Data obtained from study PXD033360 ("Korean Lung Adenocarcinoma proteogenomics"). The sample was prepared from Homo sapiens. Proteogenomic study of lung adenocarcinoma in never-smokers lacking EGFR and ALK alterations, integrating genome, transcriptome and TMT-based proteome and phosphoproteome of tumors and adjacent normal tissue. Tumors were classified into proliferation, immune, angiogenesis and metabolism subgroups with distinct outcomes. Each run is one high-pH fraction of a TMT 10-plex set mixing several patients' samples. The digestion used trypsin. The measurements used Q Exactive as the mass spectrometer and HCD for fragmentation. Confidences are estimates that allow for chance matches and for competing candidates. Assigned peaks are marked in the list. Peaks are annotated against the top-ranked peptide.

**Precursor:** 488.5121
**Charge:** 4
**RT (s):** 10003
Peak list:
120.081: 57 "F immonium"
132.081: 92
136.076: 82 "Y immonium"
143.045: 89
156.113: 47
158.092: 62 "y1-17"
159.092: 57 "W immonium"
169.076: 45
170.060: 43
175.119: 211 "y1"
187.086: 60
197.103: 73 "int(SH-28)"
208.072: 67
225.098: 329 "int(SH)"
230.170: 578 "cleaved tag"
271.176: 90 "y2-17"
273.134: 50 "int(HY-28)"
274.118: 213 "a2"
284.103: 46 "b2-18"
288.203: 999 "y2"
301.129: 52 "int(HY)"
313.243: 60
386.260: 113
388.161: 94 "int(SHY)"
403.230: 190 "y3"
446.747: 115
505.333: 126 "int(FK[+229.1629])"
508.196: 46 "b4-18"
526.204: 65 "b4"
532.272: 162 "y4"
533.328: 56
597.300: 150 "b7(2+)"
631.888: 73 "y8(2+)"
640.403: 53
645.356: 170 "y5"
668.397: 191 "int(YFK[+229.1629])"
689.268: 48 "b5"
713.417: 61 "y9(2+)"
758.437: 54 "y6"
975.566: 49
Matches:
* DWSHYFK[+229.1629]IIEDLR (0.99)
Modified residues: a TMT 6/10/11-plex tag on K7; Elemental formula: C89[13C]4H136N21[15N]O24; Calculated mass: 1950.0202 Da; Bond coverage: 8 of 12; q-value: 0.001; Source protein: Keratin, type I cytoskeletal 18 (KRT18, P05783); Residues: 125-137; Protein's organism: Homo sapiens